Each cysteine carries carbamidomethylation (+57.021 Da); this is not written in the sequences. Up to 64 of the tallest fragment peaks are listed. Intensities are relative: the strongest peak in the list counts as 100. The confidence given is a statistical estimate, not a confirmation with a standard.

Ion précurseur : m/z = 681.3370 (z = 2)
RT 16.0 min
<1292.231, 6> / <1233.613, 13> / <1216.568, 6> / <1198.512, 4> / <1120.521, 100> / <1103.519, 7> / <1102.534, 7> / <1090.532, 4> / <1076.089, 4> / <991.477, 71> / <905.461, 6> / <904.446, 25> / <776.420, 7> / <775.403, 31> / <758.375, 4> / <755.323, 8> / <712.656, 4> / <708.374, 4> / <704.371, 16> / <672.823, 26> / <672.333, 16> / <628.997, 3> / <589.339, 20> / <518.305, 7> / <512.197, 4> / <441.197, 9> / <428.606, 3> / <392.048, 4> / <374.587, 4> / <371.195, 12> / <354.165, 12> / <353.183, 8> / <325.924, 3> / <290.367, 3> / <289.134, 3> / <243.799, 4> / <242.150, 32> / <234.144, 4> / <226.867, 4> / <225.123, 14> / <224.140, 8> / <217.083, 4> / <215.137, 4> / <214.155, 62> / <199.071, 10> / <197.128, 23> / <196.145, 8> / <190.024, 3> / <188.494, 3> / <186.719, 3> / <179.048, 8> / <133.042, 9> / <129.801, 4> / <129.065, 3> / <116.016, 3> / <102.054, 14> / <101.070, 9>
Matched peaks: 101.070 a1; 102.054 imm(E); 199.071 ES-18 internal; 214.155 a2; 217.083 ES internal; 224.140 b2-18; 225.123 b2-17; 234.144 y2; 242.150 b2; 353.183 b3-18; 354.165 b3-17; 371.195 b3; 441.197 b4-17; 518.305 y4; 589.339 y5; 672.333 precursor-18^2; 672.823 precursor-17^2; 704.371 y6; 755.323 b7-18; 758.375 y7-17; 775.403 y7; 904.446 y8; 991.477 y9; 1120.521 y10; 1198.512 b11-17; 1216.568 y11-17; 1233.613 y11
Call: QLESEADARQSK
Probability correct: 0.99
Theoretical neutral mass: 1360.6583 Da; Mass error: +0.9 ppm; Source protein: Trichohyalin (TCHH, Q07283); Residues: 707-718; Measured neutral mass: 1360.659 Da; Residues the ladder does not order: R9-Q10, S11-K12

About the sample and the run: Sample: Homo sapiens. Acquired with HCD fragmentation.